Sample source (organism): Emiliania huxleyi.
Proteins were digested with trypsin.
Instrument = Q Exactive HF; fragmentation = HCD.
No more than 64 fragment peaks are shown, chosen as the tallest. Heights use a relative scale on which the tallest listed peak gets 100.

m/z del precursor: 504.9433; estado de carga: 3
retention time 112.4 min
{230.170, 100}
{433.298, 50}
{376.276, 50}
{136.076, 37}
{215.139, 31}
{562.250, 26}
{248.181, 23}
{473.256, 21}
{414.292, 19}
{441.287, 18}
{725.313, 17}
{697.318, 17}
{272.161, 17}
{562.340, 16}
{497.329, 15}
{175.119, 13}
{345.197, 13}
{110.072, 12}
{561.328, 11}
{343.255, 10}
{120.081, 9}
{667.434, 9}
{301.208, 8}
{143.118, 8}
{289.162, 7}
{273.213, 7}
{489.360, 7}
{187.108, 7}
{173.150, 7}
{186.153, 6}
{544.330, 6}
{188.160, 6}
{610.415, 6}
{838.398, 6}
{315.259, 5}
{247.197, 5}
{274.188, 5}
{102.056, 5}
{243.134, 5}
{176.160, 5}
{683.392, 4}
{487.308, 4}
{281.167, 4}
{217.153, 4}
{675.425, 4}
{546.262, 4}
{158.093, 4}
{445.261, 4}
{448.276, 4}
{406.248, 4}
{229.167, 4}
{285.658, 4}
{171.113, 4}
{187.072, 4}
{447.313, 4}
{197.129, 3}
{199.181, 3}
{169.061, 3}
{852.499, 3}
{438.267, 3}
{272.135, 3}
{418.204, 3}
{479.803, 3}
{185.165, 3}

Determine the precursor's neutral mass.
M = (m/z − 1.00728) × 3 = 1511.808 Da.

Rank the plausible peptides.
1. (tmt)-C(cam)DGYILEGK(tmt) (0.95)

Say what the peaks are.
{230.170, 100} [whole tag]
{433.298, 50} [y2]
{376.276, 50} [y1]
{136.076, 37} [imm. Y]
{215.139, 31} [?]
{562.250, 26} [b3]
{248.181, 23} [?]
{473.256, 21} [?]
{414.292, 19} [?]
{441.287, 18} [?]
{725.313, 17} [b4]
{697.318, 17} [a4]
{272.161, 17} [?]
{562.340, 16} [y3]
{497.329, 15} [?]
{175.119, 13} [?]
{345.197, 13} [?]
{110.072, 12} [?]
{561.328, 11} [?]
{343.255, 10} [?]
{120.081, 9} [?]
{667.434, 9} [?]
{301.208, 8} [?]
{143.118, 8} [?]
{289.162, 7} [?]
{273.213, 7} [?]
{489.360, 7} [?]
{187.108, 7} [?]
{173.150, 7} [?]
{186.153, 6} [?]
{544.330, 6} [y3-H2O]
{188.160, 6} [?]
{610.415, 6} [?]
{838.398, 6} [b5]
{315.259, 5} [?]
{247.197, 5} [?]
{274.188, 5} [?]
{102.056, 5} [imm. E]
{243.134, 5} [?]
{176.160, 5} [?]
{683.392, 4} [?]
{487.308, 4} [?]
{281.167, 4} [?]
{217.153, 4} [y2++]
{675.425, 4} [y4]
{546.262, 4} [?]
{158.093, 4} [?]
{445.261, 4} [?]
{448.276, 4} [?]
{406.248, 4} [?]
{229.167, 4} [?]
{285.658, 4} [?]
{171.113, 4} [?]
{187.072, 4} [?]
{447.313, 4} [?]
{197.129, 3} [?]
{199.181, 3} [?]
{169.061, 3} [?]
{852.499, 3} [?]
{438.267, 3} [?]
{272.135, 3} [?]
{418.204, 3} [?]
{479.803, 3} [?]
{185.165, 3} [?]

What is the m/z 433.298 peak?
The ion y2 accounts for m/z 433.298: the last 2 residues (GK), charge 1+.

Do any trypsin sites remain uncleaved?
No site was missed.